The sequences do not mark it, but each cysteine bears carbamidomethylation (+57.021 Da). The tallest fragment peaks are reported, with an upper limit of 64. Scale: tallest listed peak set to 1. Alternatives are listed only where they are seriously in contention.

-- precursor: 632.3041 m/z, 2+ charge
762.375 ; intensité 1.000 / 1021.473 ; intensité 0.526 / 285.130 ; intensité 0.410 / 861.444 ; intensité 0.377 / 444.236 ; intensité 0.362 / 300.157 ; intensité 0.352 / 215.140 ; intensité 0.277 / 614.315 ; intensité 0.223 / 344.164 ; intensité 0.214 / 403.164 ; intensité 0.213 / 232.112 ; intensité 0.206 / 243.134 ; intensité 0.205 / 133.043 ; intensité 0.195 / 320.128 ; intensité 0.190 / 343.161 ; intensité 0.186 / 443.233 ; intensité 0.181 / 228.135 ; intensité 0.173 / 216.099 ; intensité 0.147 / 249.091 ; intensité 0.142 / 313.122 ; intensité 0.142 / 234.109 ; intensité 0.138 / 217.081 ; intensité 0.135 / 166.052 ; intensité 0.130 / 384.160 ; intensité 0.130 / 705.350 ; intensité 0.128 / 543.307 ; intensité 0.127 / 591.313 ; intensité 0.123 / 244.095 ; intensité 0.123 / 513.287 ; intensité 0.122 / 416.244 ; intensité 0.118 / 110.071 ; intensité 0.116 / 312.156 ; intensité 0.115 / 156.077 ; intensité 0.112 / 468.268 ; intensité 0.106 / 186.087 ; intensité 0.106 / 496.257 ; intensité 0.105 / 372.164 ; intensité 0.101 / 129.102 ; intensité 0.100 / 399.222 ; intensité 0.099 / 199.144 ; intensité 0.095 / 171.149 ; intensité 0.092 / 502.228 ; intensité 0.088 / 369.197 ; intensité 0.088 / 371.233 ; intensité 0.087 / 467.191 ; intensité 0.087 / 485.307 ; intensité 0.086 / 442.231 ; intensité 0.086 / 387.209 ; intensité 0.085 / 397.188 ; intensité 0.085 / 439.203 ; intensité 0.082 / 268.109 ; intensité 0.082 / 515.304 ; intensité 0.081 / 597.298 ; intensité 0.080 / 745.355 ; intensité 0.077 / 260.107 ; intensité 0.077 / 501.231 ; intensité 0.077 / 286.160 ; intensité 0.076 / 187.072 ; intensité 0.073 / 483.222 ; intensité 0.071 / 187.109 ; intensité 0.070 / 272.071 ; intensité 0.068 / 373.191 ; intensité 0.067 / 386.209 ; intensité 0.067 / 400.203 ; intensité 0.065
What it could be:
1) LECVGNTEVSR	very high, 99%
Mods: only the fixed ones | Molecular formula: C50H86N16O20S | Precursor error: +0.9 ppm | Intensity explained: 32% | Backbone bonds with an ion: 5 of 10 | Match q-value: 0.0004 | Measured neutral mass: 1262.594 Da | Cleavage: one end was not made by the enzyme | Stretches of unproven order: L1-E2, T7-R11
Assignments:
762.375 ; intensité 1.000 y7 / 1021.473 ; intensité 0.526 y9 / 285.130 ; intensité 0.410 ? / 861.444 ; intensité 0.377 y8 / 444.236 ; intensité 0.362 ? / 300.157 ; intensité 0.352 ? / 215.140 ; intensité 0.277 a2 / 614.315 ; intensité 0.223 ? / 344.164 ; intensité 0.214 ? / 403.164 ; intensité 0.213 b3 / 232.112 ; intensité 0.206 ? / 243.134 ; intensité 0.205 b2 / 133.043 ; intensité 0.195 C(cam) immonium / 320.128 ; intensité 0.190 ? / 343.161 ; intensité 0.186 ? / 443.233 ; intensité 0.181 ? / 228.135 ; intensité 0.173 ? / 216.099 ; intensité 0.147 ? / 249.091 ; intensité 0.142 ? / 313.122 ; intensité 0.142 ? / 234.109 ; intensité 0.138 ? / 217.081 ; intensité 0.135 ? / 166.052 ; intensité 0.130 ? / 384.160 ; intensité 0.130 ? / 705.350 ; intensité 0.128 y6 / 543.307 ; intensité 0.127 ? / 591.313 ; intensité 0.123 y5 / 244.095 ; intensité 0.123 ? / 513.287 ; intensité 0.122 ? / 416.244 ; intensité 0.118 ? / 110.071 ; intensité 0.116 ? / 312.156 ; intensité 0.115 ? / 156.077 ; intensité 0.112 ? / 468.268 ; intensité 0.106 ? / 186.087 ; intensité 0.106 ? / 496.257 ; intensité 0.105 ? / 372.164 ; intensité 0.101 ? / 129.102 ; intensité 0.100 ? / 399.222 ; intensité 0.099 ? / 199.144 ; intensité 0.095 ? / 171.149 ; intensité 0.092 ? / 502.228 ; intensité 0.088 b4 / 369.197 ; intensité 0.088 ? / 371.233 ; intensité 0.087 ? / 467.191 ; intensité 0.087 ? / 485.307 ; intensité 0.086 ? / 442.231 ; intensité 0.086 ? / 387.209 ; intensité 0.085 ? / 397.188 ; intensité 0.085 ? / 439.203 ; intensité 0.082 ? / 268.109 ; intensité 0.082 ? / 515.304 ; intensité 0.081 ? / 597.298 ; intensité 0.080 ? / 745.355 ; intensité 0.077 y7-17 / 260.107 ; intensité 0.077 ? / 501.231 ; intensité 0.077 ? / 286.160 ; intensité 0.076 ? / 187.072 ; intensité 0.073 ? / 483.222 ; intensité 0.071 ? / 187.109 ; intensité 0.070 ? / 272.071 ; intensité 0.068 ? / 373.191 ; intensité 0.067 ? / 386.209 ; intensité 0.067 ? / 400.203 ; intensité 0.065 ?

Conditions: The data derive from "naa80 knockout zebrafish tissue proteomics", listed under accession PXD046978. Source species: Danio rerio. Zebrafish carrying CRISPR knockout alleles of naa80, the actin N-terminal acetyltransferase, were used to test whether Naa80 acetylates actins in vivo. Skeletal muscle, heart and gut from wild-type, heterozygous and homozygous (two allele) adult fish were analysed by shotgun proteomics to read actin N-terminal acetylation status. Sample conditions: material: gut; genotype: wild type. The proteins were cleaved with trypsin. The fragmentation method was HCD, and the measurements were made on Orbitrap Exploris 480.